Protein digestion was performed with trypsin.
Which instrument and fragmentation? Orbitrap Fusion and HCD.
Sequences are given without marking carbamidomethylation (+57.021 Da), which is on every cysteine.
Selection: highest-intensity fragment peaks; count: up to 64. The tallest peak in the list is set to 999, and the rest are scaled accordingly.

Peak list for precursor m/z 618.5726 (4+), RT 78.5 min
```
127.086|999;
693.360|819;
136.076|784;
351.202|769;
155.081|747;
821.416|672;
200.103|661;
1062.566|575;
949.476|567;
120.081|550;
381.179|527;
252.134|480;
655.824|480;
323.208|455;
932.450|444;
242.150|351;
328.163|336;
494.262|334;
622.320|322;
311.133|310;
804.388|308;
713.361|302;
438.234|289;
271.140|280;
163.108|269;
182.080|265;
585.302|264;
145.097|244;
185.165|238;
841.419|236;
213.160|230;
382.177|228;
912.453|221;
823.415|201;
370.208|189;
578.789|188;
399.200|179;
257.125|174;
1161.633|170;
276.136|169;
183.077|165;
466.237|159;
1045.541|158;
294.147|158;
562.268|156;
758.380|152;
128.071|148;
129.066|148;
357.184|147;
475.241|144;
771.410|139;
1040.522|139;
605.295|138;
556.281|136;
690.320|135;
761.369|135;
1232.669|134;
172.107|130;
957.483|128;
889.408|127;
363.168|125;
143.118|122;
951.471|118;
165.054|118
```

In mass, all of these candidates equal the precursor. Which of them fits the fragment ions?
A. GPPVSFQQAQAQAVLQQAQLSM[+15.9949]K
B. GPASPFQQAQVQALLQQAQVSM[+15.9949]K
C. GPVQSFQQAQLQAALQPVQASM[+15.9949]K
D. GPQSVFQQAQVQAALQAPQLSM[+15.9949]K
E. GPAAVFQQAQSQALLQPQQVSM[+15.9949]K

A: GPPVSFQQAQAQAVLQQAQLSM[+15.9949]K.

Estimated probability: 0.99
Peak labels: 127.086 a2, 693.360 y6, 351.202 b4, 155.081 b2, 821.416 y7, 200.103 QA internal, 1062.566 y9, 949.476 y8, 120.081 immonium F, 381.179 y3, 252.134 b3, 323.208 a4, 932.450 y8-NH3, 242.150 LQ internal, 328.163 QQA internal, 494.262 y4, 622.320 y5, 804.388 y7-NH3, 713.361 b7, 438.234 b5, 271.140 AQA internal, 585.302 b6, 185.165 VL-CO internal, 841.419 b8, 213.160 VL internal, 912.453 b9, 823.415 b8-H2O, 370.208 LQQ internal, 399.200 QAQA internal, 257.125 QQ internal, 1161.633 y10, 276.136 y2-H2O, 466.237 y8-H2O++, 1045.541 y9-NH3, 294.147 y2, 475.241 y8++, 771.410 y14-H2O++, 1040.522 b10, 605.295 y5-NH3, 1232.669 y11, 172.107 QA-CO internal, 363.168 y3-H2O